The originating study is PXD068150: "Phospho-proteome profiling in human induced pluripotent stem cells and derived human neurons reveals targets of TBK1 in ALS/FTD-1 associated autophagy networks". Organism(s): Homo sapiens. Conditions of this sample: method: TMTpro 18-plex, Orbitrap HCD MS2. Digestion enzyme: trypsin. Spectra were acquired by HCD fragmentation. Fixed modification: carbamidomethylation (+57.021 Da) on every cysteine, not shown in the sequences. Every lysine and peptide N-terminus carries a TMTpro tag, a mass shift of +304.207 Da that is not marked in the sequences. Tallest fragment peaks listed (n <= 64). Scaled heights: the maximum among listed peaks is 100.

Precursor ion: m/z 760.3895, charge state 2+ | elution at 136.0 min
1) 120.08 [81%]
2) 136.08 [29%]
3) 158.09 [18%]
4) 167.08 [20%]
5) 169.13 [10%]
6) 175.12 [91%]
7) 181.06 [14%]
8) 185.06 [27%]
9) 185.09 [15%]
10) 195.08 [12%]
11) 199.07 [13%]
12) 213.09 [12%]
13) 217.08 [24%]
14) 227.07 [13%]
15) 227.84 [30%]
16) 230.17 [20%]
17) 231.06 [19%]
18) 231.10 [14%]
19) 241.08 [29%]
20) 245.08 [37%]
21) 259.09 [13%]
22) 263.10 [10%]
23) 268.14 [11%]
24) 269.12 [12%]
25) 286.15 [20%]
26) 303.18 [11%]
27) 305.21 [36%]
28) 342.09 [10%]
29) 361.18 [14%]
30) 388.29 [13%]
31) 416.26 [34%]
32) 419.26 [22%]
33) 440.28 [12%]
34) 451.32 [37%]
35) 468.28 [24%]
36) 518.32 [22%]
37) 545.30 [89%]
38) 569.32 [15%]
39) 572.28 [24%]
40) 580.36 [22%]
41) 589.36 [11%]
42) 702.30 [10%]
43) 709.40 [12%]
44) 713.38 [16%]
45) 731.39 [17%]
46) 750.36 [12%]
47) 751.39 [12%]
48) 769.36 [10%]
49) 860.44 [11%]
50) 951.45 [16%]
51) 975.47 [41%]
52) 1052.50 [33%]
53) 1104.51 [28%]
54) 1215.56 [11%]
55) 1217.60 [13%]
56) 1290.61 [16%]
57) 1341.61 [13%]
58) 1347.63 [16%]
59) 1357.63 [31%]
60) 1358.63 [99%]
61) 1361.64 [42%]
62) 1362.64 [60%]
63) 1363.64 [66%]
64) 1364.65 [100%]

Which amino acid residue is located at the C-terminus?
That is arginine (R).

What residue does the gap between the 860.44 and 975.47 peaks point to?
Observed difference: 115.03. Matching residue: aspartate (D). Residue mass: 115.03.

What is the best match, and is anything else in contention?
  YTSGFDELQR (secure, 99%)

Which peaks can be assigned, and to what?
175.12 = y1; 545.30 = y4; 120.08 = imm. F; 975.47 = b6; 305.21 = tag ion; 416.26 = y3; 1052.50 = y9; 136.08 = imm. Y; 1104.51 = b7; 468.28 = b1; 286.15 = y2-NH3; 158.09 = y1-NH3; 713.38 = b4; 951.45 = y8; 569.32 = b2; 1217.60 = b8; 751.39 = precursor-H2O++; 440.28 = a1; 860.44 = b5; 303.18 = y2

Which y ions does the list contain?
y1, y2, y3, y4, y8 and y9.

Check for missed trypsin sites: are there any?
None present.

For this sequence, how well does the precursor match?
Calculation gives m/z 760.3892, hence an error of +0.4 ppm.